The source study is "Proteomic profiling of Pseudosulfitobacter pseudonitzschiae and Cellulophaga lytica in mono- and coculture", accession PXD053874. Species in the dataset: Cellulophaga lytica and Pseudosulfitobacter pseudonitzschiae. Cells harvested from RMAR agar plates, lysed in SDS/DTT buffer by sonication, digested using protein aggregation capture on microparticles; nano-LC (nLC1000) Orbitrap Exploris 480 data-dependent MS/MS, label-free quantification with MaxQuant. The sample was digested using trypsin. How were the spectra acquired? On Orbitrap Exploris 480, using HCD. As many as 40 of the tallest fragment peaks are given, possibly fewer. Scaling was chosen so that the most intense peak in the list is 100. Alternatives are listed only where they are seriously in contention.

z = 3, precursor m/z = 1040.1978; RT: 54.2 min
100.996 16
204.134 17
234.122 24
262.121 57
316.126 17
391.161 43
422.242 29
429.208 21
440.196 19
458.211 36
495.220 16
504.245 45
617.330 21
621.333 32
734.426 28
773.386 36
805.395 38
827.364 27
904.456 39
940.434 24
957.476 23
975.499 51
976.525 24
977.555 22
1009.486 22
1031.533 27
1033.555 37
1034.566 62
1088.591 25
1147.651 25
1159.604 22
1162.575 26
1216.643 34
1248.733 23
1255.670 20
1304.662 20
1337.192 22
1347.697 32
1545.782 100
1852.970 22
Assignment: NFELINSDLVSNNIPTMGAIAVTELEDAK, probability 90%
Explained intensity: 45%
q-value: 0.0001
Source protein: Pectate lyase superfamily protein domain-containing protein (Celly_2617, F0R9T9)
Location: 428-456
Assignments:
100.996 16 ?
204.134 17 ?
234.122 24 a2
262.121 57 b2
316.126 17 int SNN
391.161 43 b3
422.242 29 ?
429.208 21 int SNNI
440.196 19 ?
458.211 36 int PTMGA
495.220 16 ?
504.245 45 b4
617.330 21 b5
621.333 32 ?
734.426 28 ?
773.386 36 ?
805.395 38 y7
827.364 27 ?
904.456 39 y8
940.434 24 ?
957.476 23 ?
975.499 51 y9
976.525 24 ?
977.555 22 ?
1009.486 22 ?
1031.533 27 ?
1033.555 37 ?
1034.566 62 ?
1088.591 25 y10
1147.651 25 ?
1159.604 22 ?
1162.575 26 ?
1216.643 34 y12
1248.733 23 ?
1255.670 20 ?
1304.662 20 ?
1337.192 22 ?
1347.697 32 ?
1545.782 100 y15
1852.970 22 ?